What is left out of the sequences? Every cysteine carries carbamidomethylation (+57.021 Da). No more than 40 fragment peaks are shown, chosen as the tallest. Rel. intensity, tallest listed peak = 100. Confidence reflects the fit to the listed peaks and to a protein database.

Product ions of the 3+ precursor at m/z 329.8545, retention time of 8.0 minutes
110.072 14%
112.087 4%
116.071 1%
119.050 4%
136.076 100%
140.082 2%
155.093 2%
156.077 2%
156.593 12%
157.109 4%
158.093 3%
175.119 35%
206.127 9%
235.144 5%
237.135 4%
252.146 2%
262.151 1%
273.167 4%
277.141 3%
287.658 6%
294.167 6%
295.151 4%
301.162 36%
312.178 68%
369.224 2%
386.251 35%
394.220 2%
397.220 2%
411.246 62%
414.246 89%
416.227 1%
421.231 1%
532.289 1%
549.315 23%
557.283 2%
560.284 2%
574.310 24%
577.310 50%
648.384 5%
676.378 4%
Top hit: RSGLYVHR, probability 99%
PTMs: none; Chemical formula: C43H70N16O11; Calculated mass: 986.5410 Da; Intensity explained: 96%; Cleavages seen: 6 of 7; Protein: Zinc finger protein 225 (ZNF225, Q9UK10); Position in protein: 244-251; Measured neutral mass: 986.542 Da; Stretches of unproven order: S2-G3
Annotation: 110.072 is immonium H, 112.087 is immonium R-NH3, 136.076 is immonium Y, 156.593 is y2^2, 157.109 is y1-H2O, 158.093 is y1-NH3, 175.119 is y1, 206.127 is y3^2, 237.135 is internal VH, 273.167 is a3, 287.658 is y4^2, 294.167 is y2-H2O, 295.151 is y2-NH3, 301.162 is b3, 312.178 is y2, 386.251 is a4, 394.220 is y3-NH3, 397.220 is b4-NH3, 411.246 is y3, 414.246 is b4, 416.227 is y7^2, 549.315 is a5, 557.283 is y4-NH3, 560.284 is b5-NH3, 574.310 is y4, 577.310 is b5, 648.384 is a6, 676.378 is b6

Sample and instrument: Sample species: Homo sapiens. Experimental condition: strain: U2OS; material: cells; method: Q Exactive HF; fraction: F6. Digestion of the proteins employed trypsin. Tandem mass spectra were obtained by HCD.